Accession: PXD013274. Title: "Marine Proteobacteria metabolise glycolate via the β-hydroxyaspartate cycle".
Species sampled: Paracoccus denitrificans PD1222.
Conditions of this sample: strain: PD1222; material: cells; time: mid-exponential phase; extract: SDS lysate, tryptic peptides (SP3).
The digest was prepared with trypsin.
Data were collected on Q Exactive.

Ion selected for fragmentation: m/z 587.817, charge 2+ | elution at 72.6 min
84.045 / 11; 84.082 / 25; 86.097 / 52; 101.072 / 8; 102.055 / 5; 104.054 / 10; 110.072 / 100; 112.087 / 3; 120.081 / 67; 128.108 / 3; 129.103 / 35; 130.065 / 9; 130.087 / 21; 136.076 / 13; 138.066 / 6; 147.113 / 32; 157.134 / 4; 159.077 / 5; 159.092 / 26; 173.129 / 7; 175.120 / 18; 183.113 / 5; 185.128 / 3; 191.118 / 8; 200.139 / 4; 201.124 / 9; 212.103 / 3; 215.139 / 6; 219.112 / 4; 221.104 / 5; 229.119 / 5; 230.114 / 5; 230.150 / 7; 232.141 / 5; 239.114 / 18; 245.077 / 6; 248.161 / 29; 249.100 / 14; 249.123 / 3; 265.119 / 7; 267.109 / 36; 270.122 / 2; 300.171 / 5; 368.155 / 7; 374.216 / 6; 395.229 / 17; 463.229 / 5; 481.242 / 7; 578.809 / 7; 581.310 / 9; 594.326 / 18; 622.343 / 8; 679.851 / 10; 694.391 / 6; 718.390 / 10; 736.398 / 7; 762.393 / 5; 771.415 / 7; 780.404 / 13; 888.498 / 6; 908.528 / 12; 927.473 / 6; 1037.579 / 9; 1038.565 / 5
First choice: HETILWFTK - almost certain, 99%
PTMs: none
Calculated monoisotopic mass: 1173.6182 Da
Backbone bonds with an ion: 7 of 8
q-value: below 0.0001
Protein match: Methyltransferase (Pden_3838, A1B8R0)
Order not shown by the fragments: H1-E2
Fragment assignments: 110.07 -> immonium H, 120.08 -> immonium F, 86.10 -> immonium L/I, 267.11 -> b2, 129.10 -> y1-H2O, 147.11 -> y1, 248.16 -> y2, 159.09 -> immonium W, 84.08 -> immonium K-NH3, 130.09 -> y1-NH3, 594.33 -> b5, 239.11 -> a2, 395.23 -> y3, 249.10 -> b2-H2O, 780.40 -> b6, 908.53 -> y7, 84.05 -> immonium E-H2O, 581.31 -> y4, 230.15 -> y2-H2O, 481.24 -> b4, 368.16 -> b3, 578.81 -> prec-H2O++, 694.39 -> y5, 927.47 -> b7, 215.14 -> int TI, 300.17 -> int LW, 102.06 -> immonium E, 762.39 -> b6-H2O, 463.23 -> b4-H2O, 249.12 -> int FT